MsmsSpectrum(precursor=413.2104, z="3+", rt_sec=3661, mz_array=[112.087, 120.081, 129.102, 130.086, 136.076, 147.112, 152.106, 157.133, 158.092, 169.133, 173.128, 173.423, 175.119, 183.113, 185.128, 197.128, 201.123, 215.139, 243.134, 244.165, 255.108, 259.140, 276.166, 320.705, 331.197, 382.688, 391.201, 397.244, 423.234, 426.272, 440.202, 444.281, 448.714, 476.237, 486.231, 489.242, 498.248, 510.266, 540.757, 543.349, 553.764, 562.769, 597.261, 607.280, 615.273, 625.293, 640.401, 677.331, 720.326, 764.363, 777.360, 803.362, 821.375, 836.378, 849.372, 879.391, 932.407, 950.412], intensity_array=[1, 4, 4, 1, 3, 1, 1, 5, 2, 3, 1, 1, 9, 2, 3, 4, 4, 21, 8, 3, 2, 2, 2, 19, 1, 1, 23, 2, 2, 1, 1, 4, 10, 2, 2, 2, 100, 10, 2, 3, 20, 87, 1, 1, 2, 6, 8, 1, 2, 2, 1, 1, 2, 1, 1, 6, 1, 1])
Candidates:
#1 LEVDRDSFTR, secure, 99%
Mods: none; Theoretical neutral mass: 1236.6099 Da; Precursor error: -0.4 ppm; Matched intensity: 77%; Backbone bonds with an ion: 9 of 9; Protein match: ATP-dependent sacrificial sulfur transferase LarE (larE, A0ABV1D7V4); Location: 222-231; Organism: Enterocloster hominis; Neutral mass: 1236.609 Da; Order not fixed by the main ion series: none
Peak identities: 112.087 is imm(R-NH3), 120.081 is imm(F), 158.092 is y1-NH3, 175.119 is y1, 215.139 is a2, 243.134 is b2, 259.140 is y2-NH3, 276.166 is y2, 382.688 is y6-NH3²⁺, 391.201 is y6²⁺, 423.234 is y3, 440.202 is y7-NH3²⁺, 448.714 is y7²⁺, 486.231 is int VDRD, 489.242 is y8-H2O²⁺, 498.248 is y8²⁺, 510.266 is y4, 553.764 is y9-H2O²⁺, 562.769 is y9²⁺, 607.280 is y5-H2O, 625.293 is y5, 764.363 is y6-NH3, 879.391 is y7-NH3

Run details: Experimental condition: material: cell lysate; treatment: vehicle (DMSO); time: 4 h. Digestion protease: trypsin. For these measurements the instrument was Orbitrap Fusion.